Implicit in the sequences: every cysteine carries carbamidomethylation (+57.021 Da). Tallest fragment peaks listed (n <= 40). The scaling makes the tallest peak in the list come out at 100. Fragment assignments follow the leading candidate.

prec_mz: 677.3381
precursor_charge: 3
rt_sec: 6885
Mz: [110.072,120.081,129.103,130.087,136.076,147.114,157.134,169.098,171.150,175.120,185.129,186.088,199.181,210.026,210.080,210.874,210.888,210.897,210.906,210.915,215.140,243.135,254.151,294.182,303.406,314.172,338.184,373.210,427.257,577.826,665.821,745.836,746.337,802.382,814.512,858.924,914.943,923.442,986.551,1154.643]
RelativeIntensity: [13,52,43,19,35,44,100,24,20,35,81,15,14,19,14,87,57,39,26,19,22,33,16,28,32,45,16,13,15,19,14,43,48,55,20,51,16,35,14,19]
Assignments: 175.12: y1 +R, 665.82: y11++, 745.84: y12++ +C, 802.38: y13++ +L, 858.92: y14++ +L, 923.44: y15++ +E, 185.13: b2 +AL, 314.17: b3 +E, 427.26: b4 +L, 157.13: a2, 746.34: y12++ isotope
Top hit: ALELLCNLDDEERGNLR
Probability: 90%
Also possible: -
Elemental formula: C83H140N26O31S; Mass error: +1.3 ppm; Residues whose order the peaks leave open: A1-L2, N7-L16

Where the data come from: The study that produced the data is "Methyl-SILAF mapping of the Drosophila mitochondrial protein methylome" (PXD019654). The sample comes from Drosophila melanogaster. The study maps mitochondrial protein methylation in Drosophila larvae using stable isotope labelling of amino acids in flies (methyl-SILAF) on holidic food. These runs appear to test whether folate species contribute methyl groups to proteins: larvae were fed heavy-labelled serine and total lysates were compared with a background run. Proteins were subjected to digestion with trypsin. The spectra were recorded with HCD fragmentation.